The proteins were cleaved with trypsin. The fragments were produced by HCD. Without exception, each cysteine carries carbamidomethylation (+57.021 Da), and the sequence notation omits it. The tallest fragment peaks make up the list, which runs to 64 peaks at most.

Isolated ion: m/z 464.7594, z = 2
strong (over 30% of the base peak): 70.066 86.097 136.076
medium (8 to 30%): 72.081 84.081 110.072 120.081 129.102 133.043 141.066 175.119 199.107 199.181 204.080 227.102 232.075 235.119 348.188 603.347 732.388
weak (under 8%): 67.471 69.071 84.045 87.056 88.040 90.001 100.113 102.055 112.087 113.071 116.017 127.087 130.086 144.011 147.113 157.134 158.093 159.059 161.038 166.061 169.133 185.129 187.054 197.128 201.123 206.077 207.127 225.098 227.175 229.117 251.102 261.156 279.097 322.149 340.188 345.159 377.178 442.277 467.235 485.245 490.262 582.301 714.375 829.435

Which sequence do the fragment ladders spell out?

Precursor (2+) at m/z 464.7594: neutral mass 927.504 Da.

y series, reading in from the C-terminus, initial value water plus a proton (19.018):
y1 175.119: +156.101 = R
y3 377.178: +202.059 = possibly A + M, or D + S
y4 490.262: +113.084 = L/I
y5 603.347: +113.085 = L/I
y6 732.388: +129.041 = E
y7 829.435: +97.047 = P
Going from the last y ion to the whole peptide (MH+): 99.08 = V

Sequence with mass gaps: VPELL<gap 202.059>R. L is written for L/I.

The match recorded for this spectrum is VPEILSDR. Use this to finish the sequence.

SD accounts for the 202.059 gap (calc. 202.059).
Peptide mass: 927.503 Da (calculated).

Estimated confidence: 0.99
Fragment ions: 175.119 (y1) | 377.178 (y3) | 490.262 (y4) | 603.347 (y5) | 732.388 (y6) | 829.435 (y7) | 197.128 (b2) | 158.093 (y1-NH3) | 714.375 (y6-H2O) | 169.133 (a2) | 340.188 (internal PEI) | 70.066 (imm P) | 72.081 (imm V) | 84.045 (imm E-H2O) | 86.097 (imm L/I) | 88.040 (imm D) | 102.055 (imm E) | 112.087 (imm R-NH3)